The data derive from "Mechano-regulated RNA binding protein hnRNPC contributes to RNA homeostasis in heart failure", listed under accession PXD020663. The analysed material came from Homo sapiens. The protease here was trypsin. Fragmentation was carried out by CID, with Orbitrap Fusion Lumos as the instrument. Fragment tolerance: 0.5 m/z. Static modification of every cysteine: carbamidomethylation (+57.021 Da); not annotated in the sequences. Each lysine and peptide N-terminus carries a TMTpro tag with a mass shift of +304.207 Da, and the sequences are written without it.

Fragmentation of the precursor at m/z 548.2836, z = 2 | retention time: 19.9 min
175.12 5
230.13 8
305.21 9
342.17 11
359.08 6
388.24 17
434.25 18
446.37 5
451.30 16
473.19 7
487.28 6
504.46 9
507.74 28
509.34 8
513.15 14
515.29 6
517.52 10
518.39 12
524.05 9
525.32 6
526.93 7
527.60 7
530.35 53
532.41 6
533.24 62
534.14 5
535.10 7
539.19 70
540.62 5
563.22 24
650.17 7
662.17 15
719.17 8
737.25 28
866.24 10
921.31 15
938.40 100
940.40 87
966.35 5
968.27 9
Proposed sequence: EESSPSR (prob. 95%)
PTMs: only the fixed ones
Molecular formula: C38[13C]7H75N11[15N]2O18
Monoisotopic mass: 1094.5529 Da
Matched intensity: 39%
Bond coverage: 5 of 6
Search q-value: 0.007
Protein match: Adenylyl cyclase-associated protein 2 (CAP2, P40123)
Location: 254-260
Neutral mass: 1094.553 Da
Matched peaks:
175.12 5 y1
230.13 8 unknown
305.21 9 unknown
342.17 11 y3-NH3
359.08 6 y3
388.24 17 unknown
434.25 18 b1
446.37 5 unknown
451.30 16 unknown
473.19 7 unknown
487.28 6 unknown
504.46 9 unknown
507.74 28 unknown
509.34 8 unknown
513.15 14 unknown
515.29 6 y5-H2O
517.52 10 unknown
518.39 12 unknown
524.05 9 unknown
525.32 6 unknown
526.93 7 unknown
527.60 7 unknown
530.35 53 unknown
532.41 6 unknown
533.24 62 y5
534.14 5 y5 M+1
535.10 7 a2
539.19 70 parent-H2O²⁺
540.62 5 unknown
563.22 24 b2
650.17 7 b3
662.17 15 y6
719.17 8 b4-H2O
737.25 28 b4
866.24 10 unknown
921.31 15 b6
938.40 100 unknown
940.40 87 unknown
966.35 5 unknown
968.27 9 unknown